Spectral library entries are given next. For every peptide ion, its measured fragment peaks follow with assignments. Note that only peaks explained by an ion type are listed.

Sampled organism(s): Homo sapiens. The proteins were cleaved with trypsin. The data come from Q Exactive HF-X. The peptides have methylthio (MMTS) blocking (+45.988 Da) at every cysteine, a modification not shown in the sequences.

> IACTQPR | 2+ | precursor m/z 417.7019
101.071 14 imm. Q
112.087 16 imm. R-NH3
157.133 25 a2
158.093 47 y1-NH3
175.119 100 y1
255.145 35 y2-NH3
272.170 16 y2
400.230 6 y3
501.275 7 y4
650.274 17 y5
721.311 19 y6
Match probability: 99%

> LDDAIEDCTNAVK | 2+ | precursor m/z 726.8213
147.113 11 y1
229.118 19 b2
344.146 33 b3
415.184 58 b4
796.331 26 y7
925.374 100 y8
1038.451 40 y9
1109.505 15 y10
1224.522 12 y11
Match probability: 99%